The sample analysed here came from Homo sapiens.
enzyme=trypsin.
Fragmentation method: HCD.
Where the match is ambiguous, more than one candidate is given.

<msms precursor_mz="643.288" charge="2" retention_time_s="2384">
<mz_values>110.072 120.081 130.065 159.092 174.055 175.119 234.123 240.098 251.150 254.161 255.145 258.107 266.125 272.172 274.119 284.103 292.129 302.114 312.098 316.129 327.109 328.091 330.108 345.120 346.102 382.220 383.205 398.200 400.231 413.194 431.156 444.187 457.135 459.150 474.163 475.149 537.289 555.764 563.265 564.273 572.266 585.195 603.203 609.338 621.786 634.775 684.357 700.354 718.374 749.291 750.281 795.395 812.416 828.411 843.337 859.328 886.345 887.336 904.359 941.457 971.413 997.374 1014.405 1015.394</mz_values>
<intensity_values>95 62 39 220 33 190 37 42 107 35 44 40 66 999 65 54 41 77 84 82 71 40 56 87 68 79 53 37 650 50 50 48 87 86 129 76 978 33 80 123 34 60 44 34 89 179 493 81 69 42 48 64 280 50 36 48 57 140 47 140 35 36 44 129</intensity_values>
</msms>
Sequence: [Carbamyl]-DWEQFHQPR (confidence 0.99)
Theoretical neutral mass: 1284.5636 Da | Intensity explained: 74% | Taxon: Homo sapiens | Order not shown by the fragments: none
Annotated peaks: 272.172 (y2); 537.289 (y4); 400.231 (y3); 684.357 (y5); 812.416 (y6); 159.092 (immonium W); 175.119 (y1); 634.775 (parent-NH3(2+)); 941.457 (y7); 474.163 (b3); 564.273 (y8(2+)); 110.072 (immonium H); 345.120 (b2); 316.129 (internal WE); 382.220 (y3-H2O); 327.109 (b2-H2O); 266.125 (internal HQ); 795.395 (y6-NH3); 120.081 (immonium F); 585.195 (b4-NH3); 886.345 (b6); 383.205 (y3-NH3); 413.194 (internal QFH); 444.187 (internal WEQ); 1014.405 (b7); 255.145 (y2-NH3); 749.291 (b5); 240.098 (internal EQ-H2O); 258.107 (internal EQ); 398.200 (y6-NH3(2+)); 997.374 (b7-NH3); 254.161 (y2-H2O); 555.764 (y8-NH3(2+))